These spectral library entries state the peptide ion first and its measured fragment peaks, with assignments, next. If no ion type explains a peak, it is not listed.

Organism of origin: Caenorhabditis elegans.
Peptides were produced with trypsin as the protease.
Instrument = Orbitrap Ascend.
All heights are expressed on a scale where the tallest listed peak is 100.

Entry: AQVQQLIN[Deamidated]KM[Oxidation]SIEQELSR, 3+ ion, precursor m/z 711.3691
175.119 | 34 = y1; 183.076 | 39 = b2-NH3; 200.103 | 94 = b2; 299.172 | 24 = b3; 356.193 | 15 = int(QVQ); 618.819 | 17 = y10^2
632.336 | 20 = y5; 676.327 | 82 = y11^2; 732.869 | 49 = y12^2; 761.378 | 54 = y6; 781.455 | 16 = b7; 789.412 | 20 = y13^2
844.433 | 16 = y14-H2O^2; 844.935 | 27 = y14-NH3^2; 853.442 | 36 = y14^2; 908.964 | 34 = y15-NH3^2; 917.476 | 46 = y15^2; 935.004 | 19 = y16-CH4SO^2
957.998 | 15 = y16-H2O^2; 961.489 | 22 = y8; 967.007 | 100 = y16^2; 1108.532 | 22 = y9; 1351.650 | 25 = y11
Confidence in the match: firm

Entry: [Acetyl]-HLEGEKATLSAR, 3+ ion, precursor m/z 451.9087
110.071 | 4 = imm. H; 152.082 | 51 = a1; 158.092 | 5 = y1-NH3; 175.119 | 17 = y1; 180.077 | 9 = b1; 187.144 | 7 = int(TL-CO)
215.139 | 7 = int(TL); 246.156 | 6 = y2; 265.166 | 13 = a2; 275.150 | 20 = b2-H2O; 293.161 | 25 = b2; 316.161 | 6 = y3-NH3
333.188 | 42 = y3; 359.680 | 4 = b6-H2O^2; 373.729 | 7 = y7^2; 395.198 | 25 = b7-H2O^2; 404.200 | 16 = b7^2; 422.203 | 9 = b3
445.905 | 60 = p-H2O^3; 446.272 | 48 = y4; 461.215 | 5 = b4-H2O; 466.762 | 10 = y9^2; 479.223 | 8 = b4; 522.278 | 13 = y10-H2O^2
529.310 | 5 = y5-H2O; 531.279 | 9 = y10^2; 531.784 | 9 = y10^2 M+1; 547.320 | 100 = y5; 580.271 | 6 = a5; 587.825 | 20 = y11^2
590.257 | 17 = b5-H2O; 600.346 | 11 = y6-H2O; 608.267 | 32 = b5; 618.357 | 80 = y6; 718.350 | 7 = b6-H2O; 736.362 | 10 = b6
746.452 | 6 = y7; 932.513 | 4 = y9
Confidence in the match: good